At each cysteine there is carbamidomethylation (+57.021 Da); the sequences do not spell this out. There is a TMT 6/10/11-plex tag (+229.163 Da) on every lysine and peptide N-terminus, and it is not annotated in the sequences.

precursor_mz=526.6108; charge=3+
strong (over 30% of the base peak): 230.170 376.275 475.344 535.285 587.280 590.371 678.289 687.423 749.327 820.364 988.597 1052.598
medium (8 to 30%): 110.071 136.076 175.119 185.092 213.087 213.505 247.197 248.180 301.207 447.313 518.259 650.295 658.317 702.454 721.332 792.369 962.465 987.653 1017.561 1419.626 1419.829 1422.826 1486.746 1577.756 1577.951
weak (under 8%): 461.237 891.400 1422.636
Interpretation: ACGCAAAPDVK
Confidence: almost certain, 99%
Could also be: nothing close
Modified residues: only the fixed ones | Molecular formula: C60[13C]8H114N16[15N]2O20S2 | Mass error: -0.1 ppm | Backbone bonds with an ion: 10 of 10 | Protein's organism: Homo sapiens | Observed mass: 1576.811 Da
What each peak is: 185.09 -> internal PD-CO, 213.09 -> internal PD, 230.17 -> tag ion, 301.21 -> b1, 376.28 -> y1, 461.24 -> b2, 475.34 -> y2, 518.26 -> b3, 590.37 -> y3, 650.30 -> a4, 678.29 -> b4, 687.42 -> y4, 721.33 -> a5, 749.33 -> b5, 792.37 -> a6, 820.36 -> b6, 891.40 -> b7

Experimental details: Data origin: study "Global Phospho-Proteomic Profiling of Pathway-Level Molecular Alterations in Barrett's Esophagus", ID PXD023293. The biological material was derived from Homo sapiens. Protease used: trypsin. These spectra were measured on Q Exactive HF-X. Multiply charged fragments may be listed at their singly charged m/z, since the data were charge-deconvoluted.